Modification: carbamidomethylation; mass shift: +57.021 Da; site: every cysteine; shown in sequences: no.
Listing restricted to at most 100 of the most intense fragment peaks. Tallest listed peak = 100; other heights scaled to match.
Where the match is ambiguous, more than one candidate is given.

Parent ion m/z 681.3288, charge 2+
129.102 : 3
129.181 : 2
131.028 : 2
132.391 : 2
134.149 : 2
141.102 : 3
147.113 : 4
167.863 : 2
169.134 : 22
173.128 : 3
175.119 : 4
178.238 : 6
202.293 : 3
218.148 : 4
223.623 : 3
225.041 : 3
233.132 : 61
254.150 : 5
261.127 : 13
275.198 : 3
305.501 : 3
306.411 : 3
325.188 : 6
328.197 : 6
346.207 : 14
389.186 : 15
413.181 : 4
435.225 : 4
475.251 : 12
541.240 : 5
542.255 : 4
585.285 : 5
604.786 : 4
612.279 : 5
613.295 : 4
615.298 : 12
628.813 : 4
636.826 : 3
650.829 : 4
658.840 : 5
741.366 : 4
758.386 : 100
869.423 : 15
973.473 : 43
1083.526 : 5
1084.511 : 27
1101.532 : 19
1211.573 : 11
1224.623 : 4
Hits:
1) M[Oxidation]IQSQPWEQAK, probability 99%
Modified residues: oxidation on M1
Chemical formula: C59H92N16O19S
Theoretical neutral mass: 1360.6445 Da
Precursor error: -1.1 ppm
Explained intensity: 73%
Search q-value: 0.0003
Protein: ATP-dependent RNA helicase (LOC113494462, A0A7E5VK78)
Position in protein: 520-530
Species: Trichoplusia ni
Neutral mass: 1360.643 Da
Order taken from the database: M1-I2, S4-Q5, P6-W7
Identified fragments: {"758.386": "y6", "233.132": "a2", "973.473": "y8", "1084.511": "y9-NH3", "1101.532": "y9", "389.186": "b3", "869.423": "y7-NH3", "346.207": "y3", "261.127": "b2", "475.251": "y4", "328.197": "y3-H2O", "325.188": "b3-CH4SO", "612.279": "int. PWEQA", "541.240": "int. QPWE", "1083.526": "y9-H2O", "413.181": "int. PWE", "218.148": "y2", "741.366": "y6-NH3", "147.113": "y1", "129.102": "y1-H2O"}

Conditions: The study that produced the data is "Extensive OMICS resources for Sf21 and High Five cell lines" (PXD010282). Organisms in this study: Spodoptera frugiperda and Trichoplusia ni. Recorded for this sample: strain: High Five; material: cells; extract: tryptic peptides, high pH reversed-phase prefractionated; method: MaxQuant Andromeda peak list, HCD FTMS. Protease for the digest: trypsin. Fragments with a clear isotope pattern were recalculated as singly charged ions.